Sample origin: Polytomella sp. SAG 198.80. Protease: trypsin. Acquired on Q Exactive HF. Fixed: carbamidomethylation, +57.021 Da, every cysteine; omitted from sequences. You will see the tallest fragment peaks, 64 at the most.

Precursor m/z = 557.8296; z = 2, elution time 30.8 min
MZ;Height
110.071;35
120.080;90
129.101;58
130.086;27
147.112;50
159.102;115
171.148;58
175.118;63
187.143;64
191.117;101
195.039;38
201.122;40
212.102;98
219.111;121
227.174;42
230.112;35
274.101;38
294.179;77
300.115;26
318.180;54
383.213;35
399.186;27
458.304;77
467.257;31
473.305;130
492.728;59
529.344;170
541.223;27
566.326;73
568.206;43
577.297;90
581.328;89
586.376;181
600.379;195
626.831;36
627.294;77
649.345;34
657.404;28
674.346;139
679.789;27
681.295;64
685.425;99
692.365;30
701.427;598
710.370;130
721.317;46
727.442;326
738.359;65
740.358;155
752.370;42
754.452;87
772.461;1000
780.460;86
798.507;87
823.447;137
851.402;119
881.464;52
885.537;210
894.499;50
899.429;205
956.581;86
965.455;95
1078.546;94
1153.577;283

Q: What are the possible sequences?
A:
  ASALATAAAVIR, near certain, 99%

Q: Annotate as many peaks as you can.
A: 772.46 is y8 | 701.43 is y7 | 885.54 is y9 | 600.38 is y6 | 529.34 is y5 | 212.10 is b3-H2O | 754.45 is y8-H2O | 956.58 is y10 | 458.30 is y4 | 175.12 is y1 | 230.11 is b3

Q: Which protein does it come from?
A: BP28 C-terminal domain-containing protein (PPAR00522_LOCUS15486, A0A7S0VEI4, Polytomella parva), residues 284 to 295.

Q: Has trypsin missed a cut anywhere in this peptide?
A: None present.

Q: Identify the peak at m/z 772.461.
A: It is y8 at m/z 772.461: the last 8 residues (ATAAAVIR), charge 1+.

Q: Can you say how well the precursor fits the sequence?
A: Compared with the calculated m/z (557.8326), the error amounts to -5.3 ppm.